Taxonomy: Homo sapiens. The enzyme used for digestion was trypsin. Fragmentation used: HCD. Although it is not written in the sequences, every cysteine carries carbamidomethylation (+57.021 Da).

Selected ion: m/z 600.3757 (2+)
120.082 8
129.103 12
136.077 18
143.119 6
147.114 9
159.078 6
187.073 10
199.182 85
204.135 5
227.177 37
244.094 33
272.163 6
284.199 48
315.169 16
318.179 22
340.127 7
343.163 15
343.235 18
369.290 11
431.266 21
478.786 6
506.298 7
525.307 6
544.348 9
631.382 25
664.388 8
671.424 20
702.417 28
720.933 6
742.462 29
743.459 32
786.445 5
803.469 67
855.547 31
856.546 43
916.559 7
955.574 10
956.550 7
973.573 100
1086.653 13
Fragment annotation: 147.114 (y1), 204.135 (y2), 318.179 (y3), 431.266 (y4), 544.348 (y5), 631.382 (y6), 702.417 (y7), 803.469 (y8), 916.559 (y9), 973.573 (y10), 1086.653 (y11), 227.177 (b2), 284.199 (b3), 129.103 (y1-H2O), 786.445 (y8-NH3), 956.550 (y10-NH3), 199.182 (a2), 159.078 (AS internal), 272.163 (GLT internal)
Candidate sequences:
  ILGLTASILNGK	99%
Modified residues: none; Formula: C54H98N14O16; Theoretical neutral mass: 1198.7285 Da; Bonds covered: 11 of 11; Protein's organism: Homo sapiens